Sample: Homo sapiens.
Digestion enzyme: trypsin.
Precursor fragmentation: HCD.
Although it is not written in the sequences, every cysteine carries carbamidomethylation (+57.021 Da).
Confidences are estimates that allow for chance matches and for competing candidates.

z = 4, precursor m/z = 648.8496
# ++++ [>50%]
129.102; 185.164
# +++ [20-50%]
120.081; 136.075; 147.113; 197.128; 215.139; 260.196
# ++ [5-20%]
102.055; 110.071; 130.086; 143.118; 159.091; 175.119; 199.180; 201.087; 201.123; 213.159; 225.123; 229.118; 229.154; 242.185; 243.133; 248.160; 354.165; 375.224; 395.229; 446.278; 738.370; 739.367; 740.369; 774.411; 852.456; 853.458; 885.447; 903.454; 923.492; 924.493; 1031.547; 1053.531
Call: LVGLKFM(ox)QASEDLLKEHYVDLK
Match confidence: probable, 90%
Mods: oxidation on M7; Molecular formula: C118H190N28O35S; Theoretical neutral mass: 2591.3669 Da; Mass error: +0.9 ppm; Share of listed intensity explained: 66%; Backbone bonds with an ion: 7 of 21; From protein: Nucleoside diphosphate kinase A (NME1, P15531); Taxon: Homo sapiens; Observed mass: 2591.369 Da; Residues whose order the peaks leave open: L1-V2, G3-L14, H17-V19
What each peak is: 129.102 [y1-H2O], 185.164 [a2], 260.196 [y2], 147.113 [y1], 120.081 [immonium F], 136.075 [immonium Y], 130.086 [y1-NH3], 110.071 [immonium H], 102.055 [immonium E], 213.159 [b2], 242.185 [a3], 903.454 [y7], 1031.547 [y8], 201.123 [DL-CO internal], 375.224 [y3], 774.411 [y6], 229.118 [DL internal], 885.447 [y7-H2O], 446.278 [GLKF internal]